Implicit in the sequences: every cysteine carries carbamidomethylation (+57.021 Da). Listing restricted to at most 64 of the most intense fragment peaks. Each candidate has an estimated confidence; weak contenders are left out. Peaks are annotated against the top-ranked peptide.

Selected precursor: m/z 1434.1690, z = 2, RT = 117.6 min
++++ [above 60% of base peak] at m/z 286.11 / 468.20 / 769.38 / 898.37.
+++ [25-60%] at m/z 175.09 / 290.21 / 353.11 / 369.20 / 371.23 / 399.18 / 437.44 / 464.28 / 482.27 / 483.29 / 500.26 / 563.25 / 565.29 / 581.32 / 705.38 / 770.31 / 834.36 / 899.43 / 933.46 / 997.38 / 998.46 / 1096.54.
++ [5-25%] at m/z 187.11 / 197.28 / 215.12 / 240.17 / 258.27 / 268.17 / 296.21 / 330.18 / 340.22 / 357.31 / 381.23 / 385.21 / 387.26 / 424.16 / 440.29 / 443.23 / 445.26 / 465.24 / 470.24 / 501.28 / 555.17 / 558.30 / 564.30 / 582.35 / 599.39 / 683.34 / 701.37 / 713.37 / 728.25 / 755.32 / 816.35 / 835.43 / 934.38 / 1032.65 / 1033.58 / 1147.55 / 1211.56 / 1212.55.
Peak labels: y1 = 175.09, b2 = 187.11, a3 = 258.27, b3-18 = 268.17, b3 = 286.11, y2 = 290.21, a4 = 371.23, b4-18 = 381.23, b4 = 399.18, b5-18 = 482.27, b5 = 500.26, y4 = 565.29, b6-18 = 581.32, b6 = 599.39, b7 = 728.25, y6 = 769.38, y6 13C = 770.31, y7 = 898.37, y7 13C = 899.43, y8 = 997.38, y8 13C = 998.46, y9 = 1096.54, y10 = 1211.56, y10 13C = 1212.55
Matches: {"EGVITVEEGSGLENELDVVEGM(+15.99)QFDR": "tentative", "EGVITVEDGTGLQDELDVVEGM(+15.99)QFDR": "speculative"}
More than one peptide fits the precursor and some of the fragments.

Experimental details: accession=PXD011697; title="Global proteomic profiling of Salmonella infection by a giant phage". The sample: organism: Salmonella enterica serovar Typhimurium; material: cells; medium: M9CA medium with glucose. For digestion, trypsin was used. Instrument = Orbitrap Fusion Lumos. Fragments were measured at unit resolution, so match them within 0.5 m/z.